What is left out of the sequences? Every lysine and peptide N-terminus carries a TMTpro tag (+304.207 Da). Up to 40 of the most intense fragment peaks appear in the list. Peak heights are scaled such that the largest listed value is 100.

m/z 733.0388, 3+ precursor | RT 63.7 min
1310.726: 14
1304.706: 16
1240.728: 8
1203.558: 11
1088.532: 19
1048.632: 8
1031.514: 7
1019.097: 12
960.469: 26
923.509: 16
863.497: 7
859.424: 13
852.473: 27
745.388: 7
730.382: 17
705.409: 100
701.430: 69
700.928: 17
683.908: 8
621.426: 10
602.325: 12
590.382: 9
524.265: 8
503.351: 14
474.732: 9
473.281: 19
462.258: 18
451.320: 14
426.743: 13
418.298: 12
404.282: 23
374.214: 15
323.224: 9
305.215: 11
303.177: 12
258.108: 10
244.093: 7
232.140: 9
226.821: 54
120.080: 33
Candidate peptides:
- VVSDFAAN(+0.98)GATEQEVAAGR (confidence 0.99)
Modified residues: deamidation on N8; Theoretical neutral mass: 2196.0983 Da; Error: -1.7 ppm; Protein match: Peptidase, M16 family (Bd1078, Q6MNZ4); Protein positions: 368-386
What each peak is:
Imm-F	120.080
y2	232.140
internal AN(+0.98)G	244.093
internal EQ	258.108
y3	303.177
whole tag	305.215
y4	374.214
b1	404.282
y5	473.281
b2	503.351
b3	590.382
y6	602.325
b4	705.409
y7	730.382
b5	852.473
y8	859.424
b6	923.509
y9	960.469
y10	1031.514
y11	1088.532
y12	1203.558

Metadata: Protein cleavage by trypsin. The data come from Orbitrap Fusion Lumos.